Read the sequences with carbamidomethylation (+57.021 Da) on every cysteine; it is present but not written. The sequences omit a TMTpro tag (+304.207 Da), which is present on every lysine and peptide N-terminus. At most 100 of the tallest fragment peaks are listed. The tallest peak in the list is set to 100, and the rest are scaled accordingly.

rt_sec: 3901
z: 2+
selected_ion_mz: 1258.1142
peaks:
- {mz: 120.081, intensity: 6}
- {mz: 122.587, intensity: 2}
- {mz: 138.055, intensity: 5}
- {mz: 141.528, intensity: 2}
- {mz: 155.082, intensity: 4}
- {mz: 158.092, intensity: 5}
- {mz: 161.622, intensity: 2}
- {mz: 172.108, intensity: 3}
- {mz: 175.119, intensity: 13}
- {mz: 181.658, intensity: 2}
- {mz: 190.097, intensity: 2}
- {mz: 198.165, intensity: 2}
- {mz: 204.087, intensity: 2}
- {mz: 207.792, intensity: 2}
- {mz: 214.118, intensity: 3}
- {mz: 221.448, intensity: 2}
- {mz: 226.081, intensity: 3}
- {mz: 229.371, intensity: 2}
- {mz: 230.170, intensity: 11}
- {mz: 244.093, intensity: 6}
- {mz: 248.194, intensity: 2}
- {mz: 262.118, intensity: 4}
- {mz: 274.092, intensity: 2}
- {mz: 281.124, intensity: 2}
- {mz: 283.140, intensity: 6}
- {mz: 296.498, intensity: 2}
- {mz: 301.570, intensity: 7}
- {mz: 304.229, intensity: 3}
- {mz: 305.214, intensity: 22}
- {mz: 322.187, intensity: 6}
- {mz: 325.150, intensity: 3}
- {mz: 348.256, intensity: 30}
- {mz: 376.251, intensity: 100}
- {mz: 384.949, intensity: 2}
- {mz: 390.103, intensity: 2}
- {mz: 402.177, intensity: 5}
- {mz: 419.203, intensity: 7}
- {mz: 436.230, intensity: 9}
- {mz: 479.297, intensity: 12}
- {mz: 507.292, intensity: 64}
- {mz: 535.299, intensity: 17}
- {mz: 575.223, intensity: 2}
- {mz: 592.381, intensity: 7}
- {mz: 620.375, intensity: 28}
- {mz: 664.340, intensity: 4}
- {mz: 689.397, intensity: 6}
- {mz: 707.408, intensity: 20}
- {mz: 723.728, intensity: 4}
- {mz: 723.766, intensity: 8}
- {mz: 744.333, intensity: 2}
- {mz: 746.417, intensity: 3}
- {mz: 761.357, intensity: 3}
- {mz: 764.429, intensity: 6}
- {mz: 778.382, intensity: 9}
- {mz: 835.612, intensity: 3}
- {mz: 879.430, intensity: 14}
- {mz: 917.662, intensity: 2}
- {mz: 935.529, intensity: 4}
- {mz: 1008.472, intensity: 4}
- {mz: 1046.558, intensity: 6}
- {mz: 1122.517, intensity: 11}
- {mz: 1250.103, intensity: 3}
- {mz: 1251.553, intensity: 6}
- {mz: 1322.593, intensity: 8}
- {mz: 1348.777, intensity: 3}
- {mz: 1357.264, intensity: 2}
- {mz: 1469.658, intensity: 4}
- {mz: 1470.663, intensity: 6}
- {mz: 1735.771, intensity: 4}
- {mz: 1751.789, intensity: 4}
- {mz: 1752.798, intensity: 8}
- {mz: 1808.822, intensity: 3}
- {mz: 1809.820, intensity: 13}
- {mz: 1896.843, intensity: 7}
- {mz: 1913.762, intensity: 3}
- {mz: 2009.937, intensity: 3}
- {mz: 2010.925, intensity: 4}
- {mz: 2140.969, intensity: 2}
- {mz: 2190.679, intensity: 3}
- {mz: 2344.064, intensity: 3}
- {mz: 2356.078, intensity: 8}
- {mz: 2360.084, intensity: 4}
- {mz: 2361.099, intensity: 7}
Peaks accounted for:
175.12  y1
322.19  y2
436.23  y3
535.30  y4
664.34  y5
778.38  y6
879.43  y7
1008.47  y8
1122.52  y9
1251.55  y10
1322.59  y11
1469.66  y12
1751.79  y15
1808.82  y16
376.25  b1
507.29  b2
620.38  b3
707.41  b4
764.43  b5
1046.56  b8
158.09  y1-NH3
419.20  y3-NH3
761.36  y6-NH3
689.40  b4-H2O
746.42  b5-H2O
348.26  a1
479.30  a2
592.38  a3
155.08  GP internal
214.12  VN internal
226.08  EN-H2O internal
244.09  EN internal
262.12  NF internal
283.14  PGQ internal
120.08  F immonium
305.21  cleaved tag
1470.66  y12 13C
Best hit: AMLSGPGQFAENETNEVNFR
Probability correct: 0.99
Modified residues: only the fixed ones | Error: +0.2 ppm | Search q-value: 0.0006 | Precursor neutral mass: 2514.214 Da | Residues whose order the peaks leave open: P6-Q8

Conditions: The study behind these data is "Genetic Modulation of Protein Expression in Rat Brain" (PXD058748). Sampled organism(s): Rattus norvegicus. Sample details: material: whole brain. Digestion was done with trypsin. Spectra were acquired by HCD fragmentation; the instrument was Orbitrap Fusion.